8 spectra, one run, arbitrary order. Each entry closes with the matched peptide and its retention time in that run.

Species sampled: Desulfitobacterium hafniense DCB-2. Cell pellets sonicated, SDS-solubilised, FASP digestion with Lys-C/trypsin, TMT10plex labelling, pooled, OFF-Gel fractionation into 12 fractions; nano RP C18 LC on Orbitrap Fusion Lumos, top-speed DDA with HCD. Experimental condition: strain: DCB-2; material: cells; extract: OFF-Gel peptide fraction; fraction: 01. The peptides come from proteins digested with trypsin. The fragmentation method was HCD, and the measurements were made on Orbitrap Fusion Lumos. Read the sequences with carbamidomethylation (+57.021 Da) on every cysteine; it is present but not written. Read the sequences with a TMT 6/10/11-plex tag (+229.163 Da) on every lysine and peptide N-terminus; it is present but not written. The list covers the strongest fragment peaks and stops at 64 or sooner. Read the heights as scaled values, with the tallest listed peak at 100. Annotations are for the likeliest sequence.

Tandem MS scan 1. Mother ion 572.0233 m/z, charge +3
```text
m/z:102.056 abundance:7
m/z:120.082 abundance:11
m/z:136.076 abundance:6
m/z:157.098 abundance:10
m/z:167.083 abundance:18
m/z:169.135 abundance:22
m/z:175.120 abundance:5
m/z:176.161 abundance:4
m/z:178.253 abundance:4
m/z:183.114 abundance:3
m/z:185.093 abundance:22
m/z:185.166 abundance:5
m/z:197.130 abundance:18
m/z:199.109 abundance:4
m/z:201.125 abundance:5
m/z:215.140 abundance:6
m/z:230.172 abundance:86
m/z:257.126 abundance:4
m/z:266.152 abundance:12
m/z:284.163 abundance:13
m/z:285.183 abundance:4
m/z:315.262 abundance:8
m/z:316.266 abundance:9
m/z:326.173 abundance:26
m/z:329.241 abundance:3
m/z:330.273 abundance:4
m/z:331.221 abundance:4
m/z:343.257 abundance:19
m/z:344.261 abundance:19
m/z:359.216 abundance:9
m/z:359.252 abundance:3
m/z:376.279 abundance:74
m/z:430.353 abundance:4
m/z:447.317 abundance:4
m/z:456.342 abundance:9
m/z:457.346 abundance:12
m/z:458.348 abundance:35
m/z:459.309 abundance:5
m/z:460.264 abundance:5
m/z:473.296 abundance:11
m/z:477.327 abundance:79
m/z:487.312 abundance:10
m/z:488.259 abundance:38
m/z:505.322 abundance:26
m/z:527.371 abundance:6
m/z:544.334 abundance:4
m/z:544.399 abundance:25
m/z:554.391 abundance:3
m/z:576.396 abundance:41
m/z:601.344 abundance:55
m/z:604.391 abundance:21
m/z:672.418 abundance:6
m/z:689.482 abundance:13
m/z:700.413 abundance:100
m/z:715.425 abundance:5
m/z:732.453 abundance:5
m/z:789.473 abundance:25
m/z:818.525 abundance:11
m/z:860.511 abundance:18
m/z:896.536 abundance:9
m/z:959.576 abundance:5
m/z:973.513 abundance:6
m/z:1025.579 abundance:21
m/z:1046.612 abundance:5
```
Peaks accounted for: imm. E at 102.056, int VP-CO at 169.135, int VT-H2O at 183.114, int VP at 197.130, int VT at 201.125, cleaved tag at 230.172, int PVE at 326.173, a1 at 331.221, b1 at 359.216, y1-NH3 at 359.252, y1 at 376.279, a2 at 460.264, y2 at 477.327, b2 at 488.259, y3 at 576.396, b3 at 601.344, a4 at 672.418, y4 at 689.482, b4 at 700.413, y5 at 818.525, b6 at 896.536, b7 at 1025.579
ID: EEIVPVEIVTK
P(correct): 0.99
tR = 100.9 min

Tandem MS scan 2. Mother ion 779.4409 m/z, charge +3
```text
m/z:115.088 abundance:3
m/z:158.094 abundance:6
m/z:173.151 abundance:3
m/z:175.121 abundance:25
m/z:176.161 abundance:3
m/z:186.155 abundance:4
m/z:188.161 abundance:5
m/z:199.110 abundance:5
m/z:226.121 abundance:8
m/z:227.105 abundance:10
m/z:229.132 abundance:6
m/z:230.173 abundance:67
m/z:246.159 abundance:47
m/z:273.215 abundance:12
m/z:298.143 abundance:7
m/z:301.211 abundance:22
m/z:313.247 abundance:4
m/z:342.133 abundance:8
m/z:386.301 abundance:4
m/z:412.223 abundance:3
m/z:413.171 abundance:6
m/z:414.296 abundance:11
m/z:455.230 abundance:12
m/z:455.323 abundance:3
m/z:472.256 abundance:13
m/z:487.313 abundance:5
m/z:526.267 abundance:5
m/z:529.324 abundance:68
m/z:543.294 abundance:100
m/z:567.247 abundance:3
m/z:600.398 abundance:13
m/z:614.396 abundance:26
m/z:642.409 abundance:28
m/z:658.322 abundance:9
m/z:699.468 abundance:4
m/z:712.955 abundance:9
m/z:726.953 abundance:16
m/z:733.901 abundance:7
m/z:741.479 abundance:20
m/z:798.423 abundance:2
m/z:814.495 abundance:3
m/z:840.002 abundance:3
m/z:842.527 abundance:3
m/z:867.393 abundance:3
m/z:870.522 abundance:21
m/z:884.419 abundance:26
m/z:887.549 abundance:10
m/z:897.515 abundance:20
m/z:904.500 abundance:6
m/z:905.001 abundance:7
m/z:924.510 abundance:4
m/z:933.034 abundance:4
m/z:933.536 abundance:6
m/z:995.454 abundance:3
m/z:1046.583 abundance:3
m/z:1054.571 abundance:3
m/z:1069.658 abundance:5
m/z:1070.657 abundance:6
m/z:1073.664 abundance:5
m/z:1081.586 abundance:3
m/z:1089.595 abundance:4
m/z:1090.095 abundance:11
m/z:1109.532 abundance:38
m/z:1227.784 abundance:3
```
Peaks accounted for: y1-NH3 at 158.094, y1 at 175.121, int PE-CO at 199.110, int PQ at 226.121, int PE at 227.105, y2-NH3 at 229.132, cleaved tag at 230.173, y2 at 246.159, a1 at 273.215, int APE at 298.143, b1 at 301.211, int PED at 342.133, a2 at 386.301, int PEDA at 413.171, b2 at 414.296, y4-NH3 at 455.230, int KP at 455.323, y4 at 472.256, int EK at 487.313, y5-NH3 at 526.267, b3 at 529.324, y5 at 543.294, int PQPED at 567.247, b7 2+ at 614.396, b4 at 642.409, y6 at 658.322, int LVEK at 699.468, b9 2+ at 726.953, y11 2+ at 733.901, b5 at 741.479, y12 2+ at 798.423, b11 2+ at 840.002, a6 at 842.527, y8-NH3 at 867.393, b6 at 870.522, y8 at 884.419, b12 2+ at 897.515, y14 2+ at 904.500, y14 2+ 13C at 905.001, b13 2+ at 933.034, b13 2+ 13C at 933.536, y9-NH3 at 995.454, y10 at 1109.532, b7 at 1227.784
ID: ALDLVEKPQPEDAPEAR
P(correct): 0.99
tR = 82.9 min

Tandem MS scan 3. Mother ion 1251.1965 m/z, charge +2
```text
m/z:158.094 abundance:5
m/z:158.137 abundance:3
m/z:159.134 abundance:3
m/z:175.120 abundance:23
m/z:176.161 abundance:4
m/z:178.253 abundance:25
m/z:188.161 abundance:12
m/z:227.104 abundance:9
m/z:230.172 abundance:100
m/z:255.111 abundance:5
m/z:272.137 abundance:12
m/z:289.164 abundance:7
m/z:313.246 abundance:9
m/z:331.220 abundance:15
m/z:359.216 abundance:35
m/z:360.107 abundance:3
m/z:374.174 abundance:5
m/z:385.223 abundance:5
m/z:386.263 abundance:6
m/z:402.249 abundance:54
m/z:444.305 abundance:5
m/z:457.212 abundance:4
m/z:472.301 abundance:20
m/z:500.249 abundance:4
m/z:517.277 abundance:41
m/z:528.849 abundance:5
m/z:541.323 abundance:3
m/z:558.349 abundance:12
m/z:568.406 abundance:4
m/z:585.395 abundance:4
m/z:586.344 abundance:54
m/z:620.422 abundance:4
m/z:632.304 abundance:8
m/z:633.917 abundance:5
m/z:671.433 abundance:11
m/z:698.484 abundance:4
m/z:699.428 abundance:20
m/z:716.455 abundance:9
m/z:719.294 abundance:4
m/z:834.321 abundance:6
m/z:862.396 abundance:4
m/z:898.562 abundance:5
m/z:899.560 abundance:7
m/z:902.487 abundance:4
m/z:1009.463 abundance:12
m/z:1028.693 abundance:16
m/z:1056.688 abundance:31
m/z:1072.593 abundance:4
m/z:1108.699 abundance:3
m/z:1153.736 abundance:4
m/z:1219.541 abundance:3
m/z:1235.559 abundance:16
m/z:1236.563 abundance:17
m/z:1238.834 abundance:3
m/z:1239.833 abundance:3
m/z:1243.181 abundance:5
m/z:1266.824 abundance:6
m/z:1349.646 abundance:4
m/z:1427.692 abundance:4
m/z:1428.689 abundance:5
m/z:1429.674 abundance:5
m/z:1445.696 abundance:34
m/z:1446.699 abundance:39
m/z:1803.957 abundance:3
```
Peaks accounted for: y1-NH3 at 158.094, y1 at 175.120, int PE at 227.104, cleaved tag at 230.172, y2-NH3 at 272.137, y2 at 289.164, a1 at 331.220, b1 at 359.216, int EDD at 360.107, int PEF at 374.174, y3-NH3 at 385.223, y3 at 402.249, a2 at 444.305, b2 at 472.301, y4-NH3 at 500.249, y4 at 517.277, a3 at 558.349, int LKP at 568.406, int NLK at 585.395, b3 at 586.344, y5 at 632.304, a4 at 671.433, int LNLK at 698.484, b4 at 699.428, int PEFTED at 719.294, y7 at 862.396, y8 at 1009.463, a5 at 1028.693, b5 at 1056.688, b6 at 1153.736, y10 at 1235.559, y10 13C at 1236.563, a7 at 1238.834, a7 13C at 1239.833, b7 at 1266.824, y12-H2O at 1427.692, y12-H2O 13C at 1428.689, y12 at 1445.696, y12 13C at 1446.699
ID: ELNLKPLPEFTEDDLNR
P(correct): 0.99
tR = 100.8 min

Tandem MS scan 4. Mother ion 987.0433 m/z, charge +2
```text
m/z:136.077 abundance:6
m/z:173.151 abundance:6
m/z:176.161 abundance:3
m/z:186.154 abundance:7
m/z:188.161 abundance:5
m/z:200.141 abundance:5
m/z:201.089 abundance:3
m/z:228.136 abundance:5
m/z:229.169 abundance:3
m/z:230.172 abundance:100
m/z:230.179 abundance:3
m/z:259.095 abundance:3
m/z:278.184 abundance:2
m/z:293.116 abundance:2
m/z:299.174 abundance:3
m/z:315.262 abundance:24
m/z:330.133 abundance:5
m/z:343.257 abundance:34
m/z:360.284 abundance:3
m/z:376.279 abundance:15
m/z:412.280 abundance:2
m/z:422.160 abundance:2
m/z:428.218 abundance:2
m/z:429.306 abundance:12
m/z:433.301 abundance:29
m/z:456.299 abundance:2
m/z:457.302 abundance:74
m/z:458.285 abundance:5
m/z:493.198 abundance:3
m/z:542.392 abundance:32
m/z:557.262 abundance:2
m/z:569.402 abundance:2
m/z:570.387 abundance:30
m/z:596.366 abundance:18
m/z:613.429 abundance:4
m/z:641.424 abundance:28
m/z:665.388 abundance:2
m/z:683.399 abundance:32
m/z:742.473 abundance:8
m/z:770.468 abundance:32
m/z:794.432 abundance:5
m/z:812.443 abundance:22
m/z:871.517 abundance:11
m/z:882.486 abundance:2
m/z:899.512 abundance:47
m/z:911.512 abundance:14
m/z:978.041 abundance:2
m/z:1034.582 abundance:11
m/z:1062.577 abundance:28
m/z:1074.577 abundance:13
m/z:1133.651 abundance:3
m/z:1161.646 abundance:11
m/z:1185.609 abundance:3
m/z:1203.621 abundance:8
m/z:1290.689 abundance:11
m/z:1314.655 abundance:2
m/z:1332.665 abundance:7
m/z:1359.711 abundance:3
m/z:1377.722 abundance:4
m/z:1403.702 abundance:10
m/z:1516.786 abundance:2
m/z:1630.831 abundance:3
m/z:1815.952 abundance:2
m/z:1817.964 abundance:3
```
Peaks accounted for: imm. Y at 136.077, int NI-CO at 200.141, int AE at 201.089, int NI at 228.136, cleaved tag at 230.172, int EE at 259.095, int EY at 293.116, int NIA at 299.174, a1 at 315.262, int AEE at 330.133, b1 at 343.257, y1 at 376.279, int EEY at 422.160, int NIAE at 428.218, a2 at 429.306, y2 at 433.301, b2 at 457.302, int AEEY at 493.198, a3 at 542.392, b3 at 570.387, y3 at 596.366, a4 at 613.429, b4 at 641.424, y4-H2O at 665.388, y4 at 683.399, a5 at 742.473, b5 at 770.468, y5-H2O at 794.432, y5 at 812.443, a6 at 871.517, b6-NH3 at 882.486, b6 at 899.512, y6 at 911.512, precursor-H2O 2+ at 978.041, a7 at 1034.582, b7 at 1062.577, y7 at 1074.577, a8 at 1133.651, b8 at 1161.646, y8-H2O at 1185.609, y8 at 1203.621, b9 at 1290.689, y9-H2O at 1314.655, y9 at 1332.665, b10-H2O at 1359.711, b10 at 1377.722, y10 at 1403.702, y11 at 1516.786, y12 at 1630.831
ID: LNIAEEYVESYGK
P(correct): 0.99
tR = 105.5 min

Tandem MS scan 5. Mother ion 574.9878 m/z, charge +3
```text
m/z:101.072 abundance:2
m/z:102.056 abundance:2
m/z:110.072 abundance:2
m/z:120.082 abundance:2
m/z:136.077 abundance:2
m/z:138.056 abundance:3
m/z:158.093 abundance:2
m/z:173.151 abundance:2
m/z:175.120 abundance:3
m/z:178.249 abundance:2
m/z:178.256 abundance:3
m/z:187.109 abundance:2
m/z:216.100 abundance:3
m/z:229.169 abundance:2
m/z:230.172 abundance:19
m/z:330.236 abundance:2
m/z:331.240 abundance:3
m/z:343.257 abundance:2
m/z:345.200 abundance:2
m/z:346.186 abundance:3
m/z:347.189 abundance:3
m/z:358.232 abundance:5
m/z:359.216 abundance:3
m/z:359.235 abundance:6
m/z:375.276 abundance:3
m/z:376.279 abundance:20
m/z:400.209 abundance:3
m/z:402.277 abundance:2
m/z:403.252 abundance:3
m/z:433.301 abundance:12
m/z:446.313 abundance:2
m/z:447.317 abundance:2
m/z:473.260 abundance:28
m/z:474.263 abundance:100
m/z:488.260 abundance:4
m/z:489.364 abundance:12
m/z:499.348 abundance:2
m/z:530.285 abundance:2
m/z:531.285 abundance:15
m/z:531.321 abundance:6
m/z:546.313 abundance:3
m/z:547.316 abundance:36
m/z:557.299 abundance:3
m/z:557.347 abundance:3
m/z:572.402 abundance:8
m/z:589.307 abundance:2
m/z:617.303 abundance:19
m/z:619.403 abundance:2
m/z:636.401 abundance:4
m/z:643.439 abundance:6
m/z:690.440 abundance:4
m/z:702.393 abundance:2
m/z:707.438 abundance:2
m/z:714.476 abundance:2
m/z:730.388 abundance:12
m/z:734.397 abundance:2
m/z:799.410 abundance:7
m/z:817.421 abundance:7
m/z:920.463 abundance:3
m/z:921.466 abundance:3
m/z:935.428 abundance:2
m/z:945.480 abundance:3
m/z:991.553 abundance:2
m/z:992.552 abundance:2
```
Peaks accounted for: imm. Q at 101.072, imm. E at 102.056, cleaved tag at 230.172, b1 at 359.216, y1 at 376.279, b2 at 488.260, y2 at 489.364, y3-CH4SO at 572.402, a3 at 589.307, b3 at 617.303, y3 at 636.401, y4-CH4SO at 643.439, a4 at 702.393, y4 at 707.438, y5-CH4SO at 714.476, b4 at 730.388, b5-H2O at 799.410, b5 at 817.421, b6 at 945.480
ID: EEELSQAAM(ox)LK
P(correct): 0.99
tR = 80.4 min

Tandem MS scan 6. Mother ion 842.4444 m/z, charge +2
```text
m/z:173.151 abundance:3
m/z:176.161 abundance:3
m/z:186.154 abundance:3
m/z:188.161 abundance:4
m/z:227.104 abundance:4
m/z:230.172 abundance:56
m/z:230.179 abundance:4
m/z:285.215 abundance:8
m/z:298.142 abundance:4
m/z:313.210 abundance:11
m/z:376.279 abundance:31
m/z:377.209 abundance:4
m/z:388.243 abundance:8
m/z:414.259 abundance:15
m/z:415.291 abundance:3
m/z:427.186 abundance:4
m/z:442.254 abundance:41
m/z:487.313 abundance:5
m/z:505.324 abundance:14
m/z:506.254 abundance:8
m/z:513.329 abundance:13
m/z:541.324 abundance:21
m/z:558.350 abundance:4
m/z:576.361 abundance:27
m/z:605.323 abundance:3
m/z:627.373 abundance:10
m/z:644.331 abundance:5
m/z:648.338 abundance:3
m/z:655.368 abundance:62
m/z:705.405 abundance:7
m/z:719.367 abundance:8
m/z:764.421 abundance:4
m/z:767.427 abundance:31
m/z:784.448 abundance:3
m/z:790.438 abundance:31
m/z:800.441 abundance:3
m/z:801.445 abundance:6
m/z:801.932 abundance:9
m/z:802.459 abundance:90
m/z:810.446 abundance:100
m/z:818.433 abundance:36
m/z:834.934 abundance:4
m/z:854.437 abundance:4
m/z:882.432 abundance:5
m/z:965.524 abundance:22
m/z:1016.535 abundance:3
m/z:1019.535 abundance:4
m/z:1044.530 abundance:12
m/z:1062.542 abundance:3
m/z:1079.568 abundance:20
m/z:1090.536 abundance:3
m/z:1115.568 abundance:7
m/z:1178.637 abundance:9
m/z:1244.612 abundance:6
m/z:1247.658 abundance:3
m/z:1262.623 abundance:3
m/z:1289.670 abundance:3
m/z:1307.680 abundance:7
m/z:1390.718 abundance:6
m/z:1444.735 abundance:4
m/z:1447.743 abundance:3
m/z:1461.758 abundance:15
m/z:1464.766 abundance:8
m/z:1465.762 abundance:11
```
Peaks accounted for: cleaved tag at 230.172, int PEA at 298.142, y1 at 376.279, b1 at 377.209, int PEAE at 427.186, b2-CH4SO at 442.254, y2-H2O at 487.313, y2 at 505.324, b2 at 506.254, b3-CH4SO at 541.324, y3-H2O at 558.350, y3 at 576.361, b3 at 605.323, b4-CH4SO at 655.368, y4 at 705.405, b4 at 719.367, y5-H2O at 784.448, y5 at 802.459, precursor-CH4SO 2+ at 810.446, b5-CH4SO at 818.433, a5 at 854.437, b5 at 882.432, y6 at 965.524, b7-CH4SO at 1044.530, y7-NH3 at 1062.542, y7 at 1079.568, b8-CH4SO at 1115.568, y8 at 1178.637, b9-CH4SO at 1244.612, y9-H2O at 1289.670, y9 at 1307.680
ID: M(ox)EVNYPEAEK
P(correct): 0.99
tR = 66.8 min

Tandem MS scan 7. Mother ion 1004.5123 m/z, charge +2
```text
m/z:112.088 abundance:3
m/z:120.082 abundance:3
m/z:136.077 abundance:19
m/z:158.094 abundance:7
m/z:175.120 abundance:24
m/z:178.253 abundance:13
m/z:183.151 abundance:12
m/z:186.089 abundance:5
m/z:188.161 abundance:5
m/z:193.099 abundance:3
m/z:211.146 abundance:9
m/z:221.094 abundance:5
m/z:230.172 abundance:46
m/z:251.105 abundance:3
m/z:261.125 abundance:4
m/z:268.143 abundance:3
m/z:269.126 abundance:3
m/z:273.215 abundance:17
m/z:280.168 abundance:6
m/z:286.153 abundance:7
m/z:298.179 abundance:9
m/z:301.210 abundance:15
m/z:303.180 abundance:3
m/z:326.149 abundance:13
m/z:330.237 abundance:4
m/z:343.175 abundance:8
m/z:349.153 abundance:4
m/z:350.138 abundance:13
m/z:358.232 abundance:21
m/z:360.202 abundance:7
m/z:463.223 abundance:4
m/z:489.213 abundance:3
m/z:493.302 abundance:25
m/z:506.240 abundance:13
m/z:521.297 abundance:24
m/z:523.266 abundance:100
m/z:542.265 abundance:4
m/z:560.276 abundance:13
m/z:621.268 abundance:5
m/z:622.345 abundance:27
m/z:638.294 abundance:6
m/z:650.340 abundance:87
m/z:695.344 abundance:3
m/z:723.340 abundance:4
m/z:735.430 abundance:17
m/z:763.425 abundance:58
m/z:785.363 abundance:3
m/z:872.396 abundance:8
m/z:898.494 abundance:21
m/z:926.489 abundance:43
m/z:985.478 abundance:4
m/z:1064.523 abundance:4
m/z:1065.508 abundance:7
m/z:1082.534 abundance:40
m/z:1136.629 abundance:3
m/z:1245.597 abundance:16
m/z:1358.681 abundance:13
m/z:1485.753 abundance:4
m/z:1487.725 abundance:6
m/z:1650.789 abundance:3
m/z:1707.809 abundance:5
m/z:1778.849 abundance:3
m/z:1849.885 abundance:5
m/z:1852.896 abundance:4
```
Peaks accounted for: imm. R-NH3 at 112.088, imm. F at 120.082, imm. Y at 136.077, y1-NH3 at 158.094, y1 at 175.120, int PL-CO at 183.151, int GQ at 186.089, int GY-CO at 193.099, int PL at 211.146, int GY at 221.094, cleaved tag at 230.172, int YP at 261.125, a1 at 273.215, int PLS-H2O at 280.168, y2-NH3 at 286.153, int PLS at 298.179, b1 at 301.210, y2 at 303.180, a2 at 330.237, y3-NH3 at 343.175, int YGQ at 349.153, int GYE at 350.138, b2 at 358.232, y3 at 360.202, int GYEL at 463.223, a3 at 493.302, y4-NH3 at 506.240, b3 at 521.297, y4 at 523.266, int PLSFD at 560.276, y5-NH3 at 621.268, a4 at 622.345, y5 at 638.294, b4 at 650.340, int PLSFDY at 723.340, a5 at 735.430, b5 at 763.425, y6 at 785.363, y7 at 872.396, a6 at 898.494, b6 at 926.489, y8 at 985.478, y9-H2O at 1064.523, y9-NH3 at 1065.508, y9 at 1082.534, b8 at 1136.629, y10 at 1245.597, y11 at 1358.681, b11 at 1485.753, y12 at 1487.725, y13 at 1650.789, y14 at 1707.809
ID: AGYELYPLSFDYGQR
P(correct): 0.99
tR = 105.1 min

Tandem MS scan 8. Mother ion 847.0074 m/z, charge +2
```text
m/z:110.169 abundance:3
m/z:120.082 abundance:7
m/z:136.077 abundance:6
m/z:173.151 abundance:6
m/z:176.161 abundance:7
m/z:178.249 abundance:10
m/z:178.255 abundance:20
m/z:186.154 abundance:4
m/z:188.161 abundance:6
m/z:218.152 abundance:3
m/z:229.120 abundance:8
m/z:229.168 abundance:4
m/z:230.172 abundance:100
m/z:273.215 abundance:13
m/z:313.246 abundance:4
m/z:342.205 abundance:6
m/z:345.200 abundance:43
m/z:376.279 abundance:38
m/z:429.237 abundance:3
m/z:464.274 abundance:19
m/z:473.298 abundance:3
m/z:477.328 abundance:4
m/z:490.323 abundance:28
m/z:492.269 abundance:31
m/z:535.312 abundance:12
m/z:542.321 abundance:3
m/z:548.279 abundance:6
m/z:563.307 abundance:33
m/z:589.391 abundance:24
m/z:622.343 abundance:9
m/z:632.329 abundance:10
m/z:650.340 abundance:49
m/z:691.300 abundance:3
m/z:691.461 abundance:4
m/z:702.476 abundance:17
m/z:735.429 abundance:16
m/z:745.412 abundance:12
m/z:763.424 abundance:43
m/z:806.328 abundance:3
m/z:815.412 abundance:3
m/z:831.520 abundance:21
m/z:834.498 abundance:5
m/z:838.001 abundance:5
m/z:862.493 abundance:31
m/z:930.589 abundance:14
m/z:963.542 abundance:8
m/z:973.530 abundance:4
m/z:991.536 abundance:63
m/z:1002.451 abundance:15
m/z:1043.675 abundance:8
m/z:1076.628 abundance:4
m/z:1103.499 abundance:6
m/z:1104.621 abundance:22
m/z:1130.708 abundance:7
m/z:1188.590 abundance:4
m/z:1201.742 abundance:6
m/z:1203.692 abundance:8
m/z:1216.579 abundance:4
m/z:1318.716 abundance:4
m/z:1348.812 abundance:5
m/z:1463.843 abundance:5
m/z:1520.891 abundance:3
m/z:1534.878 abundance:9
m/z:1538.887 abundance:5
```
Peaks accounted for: imm. F at 120.082, int VE at 229.120, cleaved tag at 230.172, int LVE at 342.205, b1 at 345.200, y1 at 376.279, int SLVE at 429.237, a2 at 464.274, y2-NH3 at 473.298, y2 at 490.323, b2 at 492.269, a3 at 535.312, b3 at 563.307, y3 at 589.391, a4 at 622.343, b4-H2O at 632.329, b4 at 650.340, y4 at 702.476, a5 at 735.429, b5-H2O at 745.412, b5 at 763.424, y5 at 831.520, a6 at 834.498, precursor-H2O 2+ at 838.001, b6 at 862.493, y6 at 930.589, a7 at 963.542, b7-H2O at 973.530, b7 at 991.536, y7 at 1043.675, a8 at 1076.628, b8 at 1104.621, y8 at 1130.708, y9 at 1201.742, b9 at 1203.692, y10 at 1348.812
ID: DFASLVEIVNK
P(correct): 0.99
tR = 115.2 min